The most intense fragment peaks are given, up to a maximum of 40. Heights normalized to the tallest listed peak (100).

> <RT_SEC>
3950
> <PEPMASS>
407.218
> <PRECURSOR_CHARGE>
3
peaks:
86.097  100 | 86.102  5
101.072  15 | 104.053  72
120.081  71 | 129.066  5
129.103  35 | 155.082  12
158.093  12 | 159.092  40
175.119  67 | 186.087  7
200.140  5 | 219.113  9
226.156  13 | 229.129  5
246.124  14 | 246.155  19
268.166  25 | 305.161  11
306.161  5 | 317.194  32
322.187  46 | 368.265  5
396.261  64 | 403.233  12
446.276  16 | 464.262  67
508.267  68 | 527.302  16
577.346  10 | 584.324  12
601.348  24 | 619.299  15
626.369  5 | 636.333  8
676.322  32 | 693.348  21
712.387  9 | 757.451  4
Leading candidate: KPGIMGQWFR [99%]
Modified residues: none
Formula: C57H86N16O12S
Monoisotopic mass: 1218.6332 Da
Bonds covered: 7 of 9
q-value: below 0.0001
Species: Paracoccus denitrificans
Neutral mass: 1218.632 Da
Fragment matches: 86.097 -> immonium L/I; 101.072 -> immonium Q; 104.053 -> immonium M; 120.081 -> immonium F; 155.082 -> int. PG; 158.093 -> y1-17; 159.092 -> immonium W; 175.119 -> y1; 186.087 -> int. GQ; 226.156 -> b2; 246.124 -> y3-17(2+); 268.166 -> int. PGI; 305.161 -> y2-17; 322.187 -> y2; 368.265 -> a4; 396.261 -> b4; 508.267 -> y3; 527.302 -> b5; 584.324 -> b6; 619.299 -> y4-17; 636.333 -> y4; 676.322 -> y5-17; 693.348 -> y5; 712.387 -> b7
Likely interfering peptide: AKFVPTIFAAR/3 at m/z 407.58, with 200.140 -> b2; 246.155 -> y2; 317.194 -> y3; 446.276 -> b4; 464.262 -> y4; 577.346 -> y5

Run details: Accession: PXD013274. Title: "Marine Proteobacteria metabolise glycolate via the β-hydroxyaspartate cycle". The sample was sourced from Paracoccus denitrificans PD1222. Recorded for this sample: strain: PD1222; material: cells; time: mid-exponential phase; extract: SDS lysate, tryptic peptides (SP3). Digest: trypsin. For these measurements the instrument was Q Exactive.